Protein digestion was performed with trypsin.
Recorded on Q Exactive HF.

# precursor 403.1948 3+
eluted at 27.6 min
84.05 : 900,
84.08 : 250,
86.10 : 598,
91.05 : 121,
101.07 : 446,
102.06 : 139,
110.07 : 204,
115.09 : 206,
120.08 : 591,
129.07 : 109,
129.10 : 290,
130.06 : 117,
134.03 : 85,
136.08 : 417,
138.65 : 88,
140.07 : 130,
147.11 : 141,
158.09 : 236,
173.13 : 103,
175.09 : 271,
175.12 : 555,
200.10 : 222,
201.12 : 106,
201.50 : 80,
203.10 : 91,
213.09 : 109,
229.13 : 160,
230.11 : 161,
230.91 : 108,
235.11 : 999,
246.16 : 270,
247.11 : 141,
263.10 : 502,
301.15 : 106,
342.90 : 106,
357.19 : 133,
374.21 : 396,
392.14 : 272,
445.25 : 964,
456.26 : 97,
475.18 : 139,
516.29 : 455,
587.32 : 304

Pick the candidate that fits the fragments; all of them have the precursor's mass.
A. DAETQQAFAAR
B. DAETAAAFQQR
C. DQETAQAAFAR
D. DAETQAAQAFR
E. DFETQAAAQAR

The answer is E, DFETQAAAQAR. The b and y ion matches total 2 for A, 1 for B, 2 for C, 1 for D and 8 for E.

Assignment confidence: firm
Annotated peaks: y(1) = 175.12; y(2) = 246.16; y(3) = 374.21; y(4) = 445.25; y(5) = 516.29; y(6) = 587.32; b(2) = 263.10; b(3) = 392.14; y(1)-NH3 = 158.09; y(2)-NH3 = 229.13; y(3)-NH3 = 357.19; b(4)-H2O = 475.18; a(2) = 235.11; internal-QA = 200.10; internal-TQ = 230.11; internal-TQA = 301.15; E-H2O immonium = 84.05; Q immonium = 101.07; E immonium = 102.06; F immonium = 120.08